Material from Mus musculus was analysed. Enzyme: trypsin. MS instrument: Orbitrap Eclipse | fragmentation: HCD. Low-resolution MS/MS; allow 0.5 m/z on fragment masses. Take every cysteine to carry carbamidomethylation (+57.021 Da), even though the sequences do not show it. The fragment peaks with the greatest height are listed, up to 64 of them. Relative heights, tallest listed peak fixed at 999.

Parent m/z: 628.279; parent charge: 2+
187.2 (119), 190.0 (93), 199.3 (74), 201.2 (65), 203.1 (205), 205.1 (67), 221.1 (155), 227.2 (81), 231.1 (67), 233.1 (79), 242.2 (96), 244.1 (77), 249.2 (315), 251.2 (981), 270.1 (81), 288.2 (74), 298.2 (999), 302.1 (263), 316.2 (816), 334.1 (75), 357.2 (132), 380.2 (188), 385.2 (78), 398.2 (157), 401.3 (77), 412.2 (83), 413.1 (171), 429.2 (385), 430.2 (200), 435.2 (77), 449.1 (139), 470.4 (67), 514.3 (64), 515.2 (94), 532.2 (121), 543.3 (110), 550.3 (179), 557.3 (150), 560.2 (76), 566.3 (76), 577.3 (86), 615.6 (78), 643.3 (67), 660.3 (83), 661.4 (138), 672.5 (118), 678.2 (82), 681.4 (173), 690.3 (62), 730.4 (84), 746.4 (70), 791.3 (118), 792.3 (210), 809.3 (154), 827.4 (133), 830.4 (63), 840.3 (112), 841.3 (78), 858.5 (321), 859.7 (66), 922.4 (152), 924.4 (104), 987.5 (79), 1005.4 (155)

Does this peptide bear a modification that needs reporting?
The answer is no.

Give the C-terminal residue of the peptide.
M, that is, methionine.

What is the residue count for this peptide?
Its length is 11 residues.

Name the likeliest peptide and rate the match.
1. DSLLQDGEFTM (very strong)

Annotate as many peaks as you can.
251.2 -> y2 | 398.2 -> y3 | 827.4 -> y7 | 203.1 -> b2 | 316.2 -> b3 | 429.2 -> b4 | 557.3 -> b5 | 858.5 -> b8 | 1005.4 -> b9 | 233.1 -> y2-H2O | 380.2 -> y3-H2O | 566.3 -> y5-H2O | 922.4 -> y8-H2O | 298.2 -> b3-H2O | 840.3 -> b8-H2O | 987.5 -> b9-H2O | 288.2 -> a3 | 401.3 -> a4 | 830.4 -> a8

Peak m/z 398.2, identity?
m/z 398.2 represents y3, namely the last 3 residues (FTM), charge 1+.

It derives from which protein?
Profilin-1 (Pfn1, P62962), residues 76 to 86.

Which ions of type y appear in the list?
y2, y3 and y7.

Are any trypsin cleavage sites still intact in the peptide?
The peptide contains none.